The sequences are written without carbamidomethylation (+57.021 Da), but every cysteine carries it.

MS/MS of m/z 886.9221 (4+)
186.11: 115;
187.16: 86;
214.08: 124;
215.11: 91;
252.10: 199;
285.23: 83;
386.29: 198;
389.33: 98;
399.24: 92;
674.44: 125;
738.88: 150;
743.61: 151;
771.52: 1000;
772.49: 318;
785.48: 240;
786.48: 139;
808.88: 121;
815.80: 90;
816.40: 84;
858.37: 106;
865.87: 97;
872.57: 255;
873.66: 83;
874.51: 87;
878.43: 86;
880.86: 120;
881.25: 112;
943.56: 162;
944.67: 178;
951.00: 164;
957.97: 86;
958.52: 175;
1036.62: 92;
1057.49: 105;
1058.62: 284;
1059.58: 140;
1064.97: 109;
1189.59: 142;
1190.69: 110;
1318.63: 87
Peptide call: NHEEEMKE(+14.02)FSNQVVGQVNVE(+14.02)MDATPGIDLTR
Reliability: 0.10
Other possibilities: NHE(+14.02)EEMKEFSNQVVGQVNVE(+14.02)MDATPGIDLTR - 0.05; NHEE(+14.02)EMKEFSNQVVGQVNVE(+14.02)MDATPGIDLTR - 0.05; NHEEE(+14.02)MKEFSNQVVGQVNVE(+14.02)MDATPGIDLTR - 0.05
Precursor neutral mass: 3543.659 Da
Fragment assignments (best match): {"252.10": "b2", "389.33": "y3", "674.44": "y6", "771.52": "y7", "772.49": "y7 M+1", "808.88": "b13^2", "858.37": "b14^2", "872.57": "y8", "873.66": "y8 M+1", "943.56": "y9", "951.00": "b16^2", "957.97": "b25^3", "1057.49": "b18^2", "1058.62": "y10", "1059.58": "y10 M+1", "1189.59": "y11", "1190.69": "y11 M+1"}

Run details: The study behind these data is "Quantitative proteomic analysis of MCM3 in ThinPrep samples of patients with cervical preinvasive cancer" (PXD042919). Sample origin: Homo sapiens. Pilot clinical proteomics study testing whether proteins measured in residual ThinPrep cervical cytology samples (notably MCM3 and EVPL) can discriminate women with no lesion (NILM), ASC-US and low-grade lesion or worse (≥LSIL). These runs are the label-free DDA shotgun analyses of individual patient ThinPrep samples, measured in monthly batches on two Orbitrap instruments; targeted PRM was used for quantification. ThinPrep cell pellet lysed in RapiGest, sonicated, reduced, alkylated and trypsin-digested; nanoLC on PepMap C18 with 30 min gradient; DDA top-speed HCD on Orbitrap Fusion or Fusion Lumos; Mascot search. Experimental condition: material: cervical cytology cells (ThinPrep liquid-based sample); method: Orbitrap Fusion, DDA. Enzyme: trypsin. Fragment tolerance: 0.5 m/z.